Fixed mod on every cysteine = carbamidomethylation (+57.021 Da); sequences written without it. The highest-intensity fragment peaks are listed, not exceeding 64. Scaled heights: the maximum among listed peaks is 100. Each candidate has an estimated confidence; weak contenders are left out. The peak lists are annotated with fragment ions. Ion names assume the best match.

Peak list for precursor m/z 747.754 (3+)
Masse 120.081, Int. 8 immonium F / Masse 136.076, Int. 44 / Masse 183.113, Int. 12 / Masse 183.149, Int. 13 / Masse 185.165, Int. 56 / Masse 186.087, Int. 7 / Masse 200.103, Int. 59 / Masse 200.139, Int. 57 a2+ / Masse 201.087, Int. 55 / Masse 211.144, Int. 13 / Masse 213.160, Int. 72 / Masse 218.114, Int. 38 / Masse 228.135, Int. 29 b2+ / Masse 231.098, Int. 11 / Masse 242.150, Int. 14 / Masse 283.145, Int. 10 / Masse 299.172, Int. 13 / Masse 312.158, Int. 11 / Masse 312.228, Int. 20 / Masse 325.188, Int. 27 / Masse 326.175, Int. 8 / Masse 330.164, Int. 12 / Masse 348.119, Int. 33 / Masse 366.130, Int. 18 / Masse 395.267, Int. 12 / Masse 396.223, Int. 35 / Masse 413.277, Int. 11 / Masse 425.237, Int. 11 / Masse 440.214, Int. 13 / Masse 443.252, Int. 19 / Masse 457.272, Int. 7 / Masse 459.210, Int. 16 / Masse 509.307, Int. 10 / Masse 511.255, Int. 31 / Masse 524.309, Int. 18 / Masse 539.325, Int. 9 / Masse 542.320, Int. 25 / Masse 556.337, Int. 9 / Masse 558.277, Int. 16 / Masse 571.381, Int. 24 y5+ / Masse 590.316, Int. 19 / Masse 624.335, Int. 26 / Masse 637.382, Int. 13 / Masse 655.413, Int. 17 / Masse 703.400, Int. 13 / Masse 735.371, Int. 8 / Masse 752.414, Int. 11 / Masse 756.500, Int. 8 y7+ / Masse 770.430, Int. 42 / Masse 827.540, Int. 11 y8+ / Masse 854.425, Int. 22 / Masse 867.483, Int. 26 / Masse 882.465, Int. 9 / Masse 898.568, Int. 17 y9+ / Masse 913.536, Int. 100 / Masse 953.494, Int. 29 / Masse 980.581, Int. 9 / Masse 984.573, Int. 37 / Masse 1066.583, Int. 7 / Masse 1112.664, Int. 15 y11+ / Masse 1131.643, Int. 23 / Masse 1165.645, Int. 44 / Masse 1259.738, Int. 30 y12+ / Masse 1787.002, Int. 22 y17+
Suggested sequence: NIINPESTIFDVAAGKPLTLK
Match probability: 90%
Chemical formula: C102H169N25O31; Theoretical neutral mass: 2240.2416 Da; Intensity explained: 15%; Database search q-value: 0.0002; Species: Trichoplusia ni; Measured neutral mass: 2240.240 Da

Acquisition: The study's record names Spodoptera frugiperda and Trichoplusia ni. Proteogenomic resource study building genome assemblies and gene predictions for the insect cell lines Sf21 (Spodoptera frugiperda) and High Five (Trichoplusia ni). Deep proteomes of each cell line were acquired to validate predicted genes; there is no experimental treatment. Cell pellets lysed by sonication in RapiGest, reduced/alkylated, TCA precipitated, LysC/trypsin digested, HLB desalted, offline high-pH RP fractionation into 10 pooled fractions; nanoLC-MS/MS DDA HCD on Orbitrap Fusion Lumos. Proteolytic enzyme: trypsin. The software merged each recognised isotope cluster into one peak at charge 1.